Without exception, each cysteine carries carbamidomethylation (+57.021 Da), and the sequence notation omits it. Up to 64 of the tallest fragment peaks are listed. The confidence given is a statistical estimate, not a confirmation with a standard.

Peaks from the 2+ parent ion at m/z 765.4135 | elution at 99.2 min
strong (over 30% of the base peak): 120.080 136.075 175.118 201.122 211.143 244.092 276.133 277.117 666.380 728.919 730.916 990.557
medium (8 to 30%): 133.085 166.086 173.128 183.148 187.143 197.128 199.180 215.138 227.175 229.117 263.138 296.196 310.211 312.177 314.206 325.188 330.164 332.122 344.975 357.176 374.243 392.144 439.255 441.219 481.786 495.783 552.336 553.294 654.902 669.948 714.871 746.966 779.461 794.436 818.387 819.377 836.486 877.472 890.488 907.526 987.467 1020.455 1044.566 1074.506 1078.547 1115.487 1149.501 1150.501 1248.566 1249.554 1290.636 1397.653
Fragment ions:
mz,ion
120.080,immonium F
166.086,y1
183.148,a2
211.143,b2
276.133,y2-H2O
277.117,y2-NH3
310.211,b3
330.164,TLD internal
357.176,IEN internal
392.144,y3-NH3
439.255,PVIE internal
552.336,b5
553.294,PVIEN internal
666.380,b6
779.461,b7
836.486,b8
890.488,b9-NH3
907.526,b9
990.557,b10-H2O
Best candidate: IPVIENLGATLDQF, firm, 99%
Mods: none; Precursor mass error: -0.8 ppm; Share of listed intensity explained: 38%; Bond coverage: 8 of 13; Neutral mass: 1528.812 Da; Specificity: one end was not made by the enzyme; Stretches of unproven order: I1-P2, I4-E5, T10-Q13

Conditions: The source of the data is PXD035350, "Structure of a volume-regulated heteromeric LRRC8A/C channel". Species listed for the study: Homo sapiens and Mus musculus. Proteolytic enzyme: trypsin. The mass spectrometer was Orbitrap Exploris 480.